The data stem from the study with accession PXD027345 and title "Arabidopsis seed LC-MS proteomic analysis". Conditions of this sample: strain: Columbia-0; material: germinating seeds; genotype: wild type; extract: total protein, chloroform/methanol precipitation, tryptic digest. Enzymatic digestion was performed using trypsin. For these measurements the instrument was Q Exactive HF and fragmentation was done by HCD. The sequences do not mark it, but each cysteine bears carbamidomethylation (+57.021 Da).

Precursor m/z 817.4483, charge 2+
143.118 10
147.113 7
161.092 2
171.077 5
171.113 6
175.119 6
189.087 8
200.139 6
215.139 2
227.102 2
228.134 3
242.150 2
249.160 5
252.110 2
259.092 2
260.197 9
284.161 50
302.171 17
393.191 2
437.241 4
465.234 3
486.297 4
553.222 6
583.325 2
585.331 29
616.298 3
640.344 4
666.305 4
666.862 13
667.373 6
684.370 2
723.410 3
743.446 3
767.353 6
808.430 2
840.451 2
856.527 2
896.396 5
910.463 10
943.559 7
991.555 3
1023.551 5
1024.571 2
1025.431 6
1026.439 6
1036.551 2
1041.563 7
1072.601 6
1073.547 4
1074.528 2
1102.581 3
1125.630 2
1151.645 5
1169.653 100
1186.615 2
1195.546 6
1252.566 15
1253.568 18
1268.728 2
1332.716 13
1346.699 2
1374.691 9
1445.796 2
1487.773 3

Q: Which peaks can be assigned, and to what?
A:
mz,ion
147.113,y1 +K
260.197,y2 +I
486.297,y4 +PE
743.446,y6 +RT
856.527,y7 +I
943.559,y8 +S
1072.601,y9 +E
1169.653,y10 +P
585.331,y10++
1332.716,y11 +Y
666.862,y11++
1445.796,y12 +L
723.410,y12++
189.087,b2 +ST
302.171,b3 +L
465.234,b4 +Y
1374.691,b12
1487.773,b13 +I
1151.645,y10-H2O
171.077,b2-H2O
284.161,b3-H2O
161.092,a2
437.241,a4
1346.699,a12
215.139,int. TL
227.102,int. PE
583.325,int. PESIR
684.370,int. PESIRT

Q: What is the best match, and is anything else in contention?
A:
1. STLYPESIRTPEIK, very high

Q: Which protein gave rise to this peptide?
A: 11-beta-hydroxysteroid dehydrogenase 1A (HSD1, P0DKC5), residues 334 to 347; it is shared, with other genes numbering 1.

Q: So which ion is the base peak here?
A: That's y10 at m/z 1169.653, in other words the last 10 residues (PESIRTPEIK), charge 1+.